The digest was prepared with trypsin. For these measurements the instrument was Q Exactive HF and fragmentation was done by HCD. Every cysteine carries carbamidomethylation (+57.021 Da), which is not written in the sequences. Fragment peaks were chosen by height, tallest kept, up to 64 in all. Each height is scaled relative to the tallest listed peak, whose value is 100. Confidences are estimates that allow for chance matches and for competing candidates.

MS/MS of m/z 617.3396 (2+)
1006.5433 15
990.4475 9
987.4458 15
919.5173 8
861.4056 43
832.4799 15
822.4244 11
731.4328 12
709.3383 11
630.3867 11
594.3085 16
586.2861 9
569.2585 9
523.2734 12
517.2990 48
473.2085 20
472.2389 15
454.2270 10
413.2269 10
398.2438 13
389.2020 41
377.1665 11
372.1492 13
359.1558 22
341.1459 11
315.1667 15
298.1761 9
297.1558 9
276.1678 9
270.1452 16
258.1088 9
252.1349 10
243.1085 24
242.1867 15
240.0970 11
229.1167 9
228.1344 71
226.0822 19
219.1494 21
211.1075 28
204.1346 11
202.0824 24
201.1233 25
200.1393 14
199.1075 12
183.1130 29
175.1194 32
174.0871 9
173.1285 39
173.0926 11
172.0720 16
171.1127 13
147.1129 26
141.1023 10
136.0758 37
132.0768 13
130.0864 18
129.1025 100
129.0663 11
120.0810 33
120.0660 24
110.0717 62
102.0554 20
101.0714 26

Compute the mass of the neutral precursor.
Mass (neutral) 1232.665 Da, computed as (m/z − 1.00728) × 2.

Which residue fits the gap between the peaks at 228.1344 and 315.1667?
The observed gap, 87.0323, agrees with the residue mass of serine (S), 87.0320.

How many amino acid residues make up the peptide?
It contains 12 residues.

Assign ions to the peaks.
[(120.0660, "y1"), (389.2020, "y4"), (517.2990, "y5"), (630.3867, "y6"), (731.4328, "y7"), (832.4799, "y8"), (919.5173, "y9"), (1006.5433, "y10"), (228.1344, "b2"), (315.1667, "b3"), (102.0554, "y1-H2O"), (173.0926, "y2-H2O"), (211.1075, "b2-NH3"), (297.1558, "b3-H2O"), (586.2861, "b6-H2O"), (200.1393, "a2"), (252.1349, "int. PTA-H2O"), (270.1452, "int. PTA"), (377.1665, "int. SSTT"), (398.2438, "int. KPTA")]

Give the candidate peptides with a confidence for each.
INSSTTIKPTAT, 0.99

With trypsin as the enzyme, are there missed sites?
Zero.

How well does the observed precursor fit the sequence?
The computed m/z is 617.3379; the error is therefore +2.8 ppm.

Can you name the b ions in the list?
b2 and b3.

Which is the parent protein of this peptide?
Histidine--tRNA ligase, mitochondrial (HTS1, P07263), residues 415 to 426.